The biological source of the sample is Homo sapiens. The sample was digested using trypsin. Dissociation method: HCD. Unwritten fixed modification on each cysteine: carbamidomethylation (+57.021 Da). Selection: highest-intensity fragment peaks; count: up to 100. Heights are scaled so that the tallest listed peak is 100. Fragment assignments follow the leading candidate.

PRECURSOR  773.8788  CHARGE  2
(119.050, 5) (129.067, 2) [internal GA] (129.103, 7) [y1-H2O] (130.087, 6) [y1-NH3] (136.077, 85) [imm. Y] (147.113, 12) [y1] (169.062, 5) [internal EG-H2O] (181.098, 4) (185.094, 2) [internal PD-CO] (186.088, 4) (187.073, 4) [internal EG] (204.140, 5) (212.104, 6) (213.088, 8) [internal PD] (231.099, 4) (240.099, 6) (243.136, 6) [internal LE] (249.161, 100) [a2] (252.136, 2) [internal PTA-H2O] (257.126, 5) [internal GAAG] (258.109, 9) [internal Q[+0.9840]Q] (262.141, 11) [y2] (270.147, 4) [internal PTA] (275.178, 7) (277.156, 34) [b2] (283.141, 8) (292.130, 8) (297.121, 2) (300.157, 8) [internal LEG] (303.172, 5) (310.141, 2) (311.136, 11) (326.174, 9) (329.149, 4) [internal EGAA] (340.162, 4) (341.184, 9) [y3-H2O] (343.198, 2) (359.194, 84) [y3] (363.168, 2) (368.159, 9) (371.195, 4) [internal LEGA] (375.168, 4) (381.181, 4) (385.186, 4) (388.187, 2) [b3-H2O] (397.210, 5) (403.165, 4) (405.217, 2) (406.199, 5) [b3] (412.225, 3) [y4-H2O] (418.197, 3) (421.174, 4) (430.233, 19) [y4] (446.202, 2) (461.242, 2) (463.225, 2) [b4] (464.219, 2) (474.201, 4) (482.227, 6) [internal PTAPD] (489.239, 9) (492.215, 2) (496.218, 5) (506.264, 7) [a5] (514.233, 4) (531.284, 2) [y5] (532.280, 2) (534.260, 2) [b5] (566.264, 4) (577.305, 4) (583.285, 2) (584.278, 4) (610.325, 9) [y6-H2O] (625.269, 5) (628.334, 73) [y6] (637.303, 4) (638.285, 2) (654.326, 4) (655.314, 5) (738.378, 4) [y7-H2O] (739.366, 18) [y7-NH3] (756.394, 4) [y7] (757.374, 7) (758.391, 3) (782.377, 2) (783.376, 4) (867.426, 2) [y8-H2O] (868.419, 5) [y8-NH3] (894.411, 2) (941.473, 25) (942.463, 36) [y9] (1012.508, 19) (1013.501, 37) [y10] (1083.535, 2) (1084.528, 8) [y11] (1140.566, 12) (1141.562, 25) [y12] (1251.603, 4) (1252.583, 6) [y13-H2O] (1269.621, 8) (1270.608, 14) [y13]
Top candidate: YLEGAAGQ[+0.9840]QPTAPDK (favoured, 75%); or YLEGAAGQQ[+0.9840]PTAPDK (outside chance, 20%)
Same sequence; the site is what is uncertain.
Protein: Sodium-dependent phosphate transport protein 2B (SLC34A2, O95436)
Position in protein: 17-31